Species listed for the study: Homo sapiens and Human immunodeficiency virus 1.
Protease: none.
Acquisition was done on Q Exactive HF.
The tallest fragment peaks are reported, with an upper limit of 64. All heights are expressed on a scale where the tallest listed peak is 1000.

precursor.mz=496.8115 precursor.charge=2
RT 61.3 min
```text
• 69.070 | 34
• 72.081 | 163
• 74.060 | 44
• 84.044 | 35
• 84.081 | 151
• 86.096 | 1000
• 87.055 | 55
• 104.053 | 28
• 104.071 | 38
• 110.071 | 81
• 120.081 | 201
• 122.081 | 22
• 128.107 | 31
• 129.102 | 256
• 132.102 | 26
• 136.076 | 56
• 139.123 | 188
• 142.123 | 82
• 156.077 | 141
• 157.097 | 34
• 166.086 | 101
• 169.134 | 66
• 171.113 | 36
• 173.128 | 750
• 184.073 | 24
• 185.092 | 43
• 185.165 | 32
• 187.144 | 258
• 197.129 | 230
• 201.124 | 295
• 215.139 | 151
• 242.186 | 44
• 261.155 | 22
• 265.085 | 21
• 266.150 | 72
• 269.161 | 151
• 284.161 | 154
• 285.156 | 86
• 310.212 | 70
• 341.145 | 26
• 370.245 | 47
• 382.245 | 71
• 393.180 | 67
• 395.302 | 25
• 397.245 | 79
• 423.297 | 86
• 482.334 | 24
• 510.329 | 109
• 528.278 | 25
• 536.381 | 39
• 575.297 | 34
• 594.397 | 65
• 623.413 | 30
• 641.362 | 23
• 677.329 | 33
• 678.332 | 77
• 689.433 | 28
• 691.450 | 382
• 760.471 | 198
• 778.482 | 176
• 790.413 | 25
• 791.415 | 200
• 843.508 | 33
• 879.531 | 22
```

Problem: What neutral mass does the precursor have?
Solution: The neutral mass is 991.608 Da, from (m/z − 1.00728) × 2.

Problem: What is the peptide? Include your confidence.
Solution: ITSPVLIIH - 0.99

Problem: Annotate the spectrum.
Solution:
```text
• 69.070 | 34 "none"
• 72.081 | 163 "Imm-V"
• 74.060 | 44 "Imm-T"
• 84.044 | 35 "none"
• 84.081 | 151 "none"
• 86.096 | 1000 "Imm-L/I"
• 87.055 | 55 "none"
• 104.053 | 28 "none"
• 104.071 | 38 "none"
• 110.071 | 81 "Imm-H"
• 120.081 | 201 "none"
• 122.081 | 22 "none"
• 128.107 | 31 "none"
• 129.102 | 256 "none"
• 132.102 | 26 "none"
• 136.076 | 56 "none"
• 139.123 | 188 "none"
• 142.123 | 82 "none"
• 156.077 | 141 "y1"
• 157.097 | 34 "SP-CO internal"
• 166.086 | 101 "none"
• 169.134 | 66 "none"
• 171.113 | 36 "none"
• 173.128 | 750 "none"
• 184.073 | 24 "none"
• 185.092 | 43 "SP internal"
• 185.165 | 32 "none"
• 187.144 | 258 "a2"
• 197.129 | 230 "b2-H2O"
• 201.124 | 295 "none"
• 215.139 | 151 "b2"
• 242.186 | 44 "none"
• 261.155 | 22 "none"
• 265.085 | 21 "none"
• 266.150 | 72 "none"
• 269.161 | 151 "y2"
• 284.161 | 154 "b3-H2O"
• 285.156 | 86 "none"
• 310.212 | 70 "PVL internal"
• 341.145 | 26 "none"
• 370.245 | 47 "none"
• 382.245 | 71 "y3"
• 393.180 | 67 "none"
• 395.302 | 25 "none"
• 397.245 | 79 "SPVL internal"
• 423.297 | 86 "PVLI internal"
• 482.334 | 24 "none"
• 510.329 | 109 "none"
• 528.278 | 25 "none"
• 536.381 | 39 "PVLII internal"
• 575.297 | 34 "none"
• 594.397 | 65 "y5"
• 623.413 | 30 "none"
• 641.362 | 23 "none"
• 677.329 | 33 "none"
• 678.332 | 77 "none"
• 689.433 | 28 "none"
• 691.450 | 382 "y6"
• 760.471 | 198 "y7-H2O"
• 778.482 | 176 "y7"
• 790.413 | 25 "none"
• 791.415 | 200 "none"
• 843.508 | 33 "none"
• 879.531 | 22 "y8"
```

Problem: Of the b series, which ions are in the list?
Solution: b2.

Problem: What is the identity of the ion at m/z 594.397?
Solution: Ion y5 is the peak at m/z 594.397: the last 5 residues (VLIIH), charge 1+.

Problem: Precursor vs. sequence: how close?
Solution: The deviation from the calculated m/z of 496.8106 is +1.8 ppm.